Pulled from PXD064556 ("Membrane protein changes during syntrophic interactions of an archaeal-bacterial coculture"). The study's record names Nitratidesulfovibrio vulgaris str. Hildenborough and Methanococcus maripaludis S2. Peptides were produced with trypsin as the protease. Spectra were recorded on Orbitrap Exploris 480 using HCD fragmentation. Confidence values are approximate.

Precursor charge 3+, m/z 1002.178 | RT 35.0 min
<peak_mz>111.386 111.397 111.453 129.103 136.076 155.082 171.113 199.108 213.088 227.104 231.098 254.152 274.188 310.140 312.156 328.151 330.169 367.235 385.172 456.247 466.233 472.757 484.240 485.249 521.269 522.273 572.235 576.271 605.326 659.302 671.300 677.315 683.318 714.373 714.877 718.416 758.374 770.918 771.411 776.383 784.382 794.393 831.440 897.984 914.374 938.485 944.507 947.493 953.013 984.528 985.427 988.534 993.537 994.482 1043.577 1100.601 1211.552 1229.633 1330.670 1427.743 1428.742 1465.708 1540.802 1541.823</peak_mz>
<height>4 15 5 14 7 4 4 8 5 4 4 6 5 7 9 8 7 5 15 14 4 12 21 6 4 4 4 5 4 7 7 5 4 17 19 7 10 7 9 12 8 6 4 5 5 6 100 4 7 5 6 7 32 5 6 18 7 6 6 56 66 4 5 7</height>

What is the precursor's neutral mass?
In daltons, 3003.512, from (m/z − 1.00728) × 3.

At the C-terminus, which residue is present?
Arginine, i.e. R.

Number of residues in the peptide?
28 residues in total.

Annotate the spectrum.
imm(Y) (136.076), int. PG (155.082), int. PT-28 (171.113), int. PT (199.108), b2-18 (213.088), int. PE (227.104), b2 (231.098), int. PGV (254.152), y2 (274.188), int. PTE-18 (310.140), b3-18 (312.156), int. PTE (328.151), b3 (330.169), int. PGVI (367.235), int. PTEG (385.172), y8^2+ (472.757), int. PTEGV (484.240), b5-18 (576.271), y5 (605.326), b6-18 (677.315), y13^2+ (714.373), y13^2+ isotope (714.877), y6 (718.416), y14^2+ (770.918), b7-18 (776.383), b7 (794.393), y8 (944.507), y9 (1043.577), y10 (1100.601), b11 (1211.552), y11 (1229.633), y12 (1330.670), y13 (1427.743), y13 isotope (1428.742), y14 (1540.802)

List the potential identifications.
ETVYTTVSTDNPGVIPTEGVPELTTEVR 99%

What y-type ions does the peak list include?
y2, y5, y6, y8, y9, y10, y11, y12, y13 and y14.

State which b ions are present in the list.
b2, b3, b7 and b11.

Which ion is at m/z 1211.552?
Ion: b11. m/z: 1211.552. Corresponds to the first 11 residues (ETVYTTVSTDN), charge 1+.

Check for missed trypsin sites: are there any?
It has none.